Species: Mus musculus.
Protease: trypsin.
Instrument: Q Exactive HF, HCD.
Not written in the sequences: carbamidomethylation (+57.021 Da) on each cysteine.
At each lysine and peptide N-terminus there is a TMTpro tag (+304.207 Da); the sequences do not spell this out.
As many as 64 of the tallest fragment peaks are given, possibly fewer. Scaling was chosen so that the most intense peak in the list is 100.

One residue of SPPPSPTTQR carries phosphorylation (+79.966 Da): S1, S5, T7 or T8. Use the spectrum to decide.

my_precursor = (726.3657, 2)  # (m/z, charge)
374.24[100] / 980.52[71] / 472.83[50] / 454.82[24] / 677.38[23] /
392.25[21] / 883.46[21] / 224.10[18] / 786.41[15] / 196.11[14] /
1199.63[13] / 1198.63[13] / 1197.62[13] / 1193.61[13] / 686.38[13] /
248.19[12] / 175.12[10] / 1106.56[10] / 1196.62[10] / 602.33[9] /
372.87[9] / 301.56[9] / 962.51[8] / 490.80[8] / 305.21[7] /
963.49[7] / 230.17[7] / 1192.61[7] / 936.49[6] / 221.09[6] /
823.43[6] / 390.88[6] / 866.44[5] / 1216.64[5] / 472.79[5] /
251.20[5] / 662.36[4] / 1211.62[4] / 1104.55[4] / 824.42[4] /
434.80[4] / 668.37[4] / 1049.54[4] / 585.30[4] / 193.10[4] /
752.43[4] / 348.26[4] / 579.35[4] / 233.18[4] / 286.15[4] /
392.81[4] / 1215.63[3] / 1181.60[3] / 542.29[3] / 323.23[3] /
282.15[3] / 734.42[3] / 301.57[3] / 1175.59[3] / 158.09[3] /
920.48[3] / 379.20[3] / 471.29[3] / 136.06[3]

The signal assigned to y7+ at 786.41, y8+ at 883.46 and y9+ at 980.52 is compatible with S1 and not with S5. Localization to S1 is in line with y7+ at 786.41, y8+ at 883.46 and y9+ at 980.52; localization to T7 is not. Agreement with y7+ at 786.41, y8+ at 883.46 and y9+ at 980.52 is found for S1 but not for T8. The modified site is S1, giving S[Phospho]PPPSPTTQR.

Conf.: confident
Assignments: 980.52 y9+; 677.38 precursor-H3PO4++; 883.46 y8+; 786.41 y7+; 175.12 y1+; 602.33 y5+; 962.51 y9-H2O+; 305.21 tag ion; 963.49 y9-NH3+; 866.44 y8-NH3+; 585.30 y5-NH3+; 752.43 b5-H3PO4+; 286.15 y2-NH3+; 282.15 internal-PPS; 158.09 y1-NH3+; 379.20 internal-PPPS; 471.29 b2-H3PO4+